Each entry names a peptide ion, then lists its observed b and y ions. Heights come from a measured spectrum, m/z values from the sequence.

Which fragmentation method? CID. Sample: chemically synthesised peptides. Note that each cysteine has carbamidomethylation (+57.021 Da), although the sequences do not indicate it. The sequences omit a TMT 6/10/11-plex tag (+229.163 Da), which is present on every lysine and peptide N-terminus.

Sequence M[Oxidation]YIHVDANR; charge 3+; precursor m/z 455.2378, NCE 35
{175.1190, 4} y1
{287.6508, 1} y5(2+)
{289.1619, 2} y2
{356.1803, 28} y6(2+)
{360.1990, 28} y3
{377.2056, 5} b1
{395.7096, 100} b4(2+)
{412.7223, 2} y7(2+)
{445.2438, 13} b5(2+)
{475.2259, 74} y4
{494.2540, 2} y8(2+)
{502.7573, 12} b6(2+)
{538.2758, 5} b7(2+)
{540.2689, 22} b2
{574.2944, 99} y5
{595.2973, 8} b8(2+)
{653.3530, 47} b3
{711.3533, 21} y6
{790.4119, 4} b4

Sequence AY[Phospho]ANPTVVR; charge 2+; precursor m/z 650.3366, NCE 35
{274.1874, 18} y2
{301.2073, 9} b1
{343.2032, 2} y6(2+)
{373.2558, 13} y3
{474.3035, 4} y4
{544.2370, 13} b2
{571.3562, 71} y5
{615.2741, 10} b3
{685.3992, 10} y6
{729.3170, 100} b4
{756.4363, 10} y7
{826.3698, 4} b5
{927.4175, 4} b6
{999.4659, 15} y8
{1026.4858, 6} b7
{1125.5543, 38} b8

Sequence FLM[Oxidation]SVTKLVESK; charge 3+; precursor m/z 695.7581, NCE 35
{377.2386, 50} b1
{463.3078, 100} y2
{490.3227, 25} b2
{592.3503, 75} y3
{631.9078, 50} y7(2+)
{641.3857, 75} b7(2+)
{697.9277, 50} b8(2+)
{724.9581, 50} y9(2+)
{747.4619, 50} b9(2+)
{804.5028, 50} y5
{811.9832, 50} b10(2+)
{823.4586, 50} b5
{855.0178, 25} y11(2+)
{855.4993, 25} b11(2+)

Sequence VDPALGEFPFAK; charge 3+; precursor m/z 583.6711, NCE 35
{329.2386, 16} b1
{346.2206, 77} y4(2+)
{376.2757, 55} y1
{419.7549, 31} y5(2+)
{444.2656, 100} b2
{447.3128, 28} y2
{484.2762, 4} y6(2+)
{512.7869, 11} y7(2+)
{541.3184, 61} b3
{569.3289, 19} y8(2+)
{594.3813, 13} y3
{604.8475, 4} y9(2+)
{612.3555, 8} b4
{653.3738, 2} y10(2+)
{691.4340, 74} y4
{710.8873, 1} y11(2+)
{725.4395, 17} b5
{782.4610, 6} b6
{838.5024, 6} y5
{911.5035, 36} b7
{1058.5720, 30} b8

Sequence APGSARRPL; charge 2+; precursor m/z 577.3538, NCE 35
{229.1547, 4} y2
{301.2073, 28} b1
{385.2558, 13} y3
{398.2601, 1} b2
{427.2538, 18} y8(2+)
{455.2816, 7} b3
{463.2801, 100} b7(2+)
{511.8065, 7} b8(2+)
{541.3569, 7} y4
{542.3136, 5} b4
{613.3507, 5} b5
{699.4260, 2} y6
{756.4475, 1} y7
{769.4518, 10} b6
{853.5002, 30} y8
{925.5529, 2} b7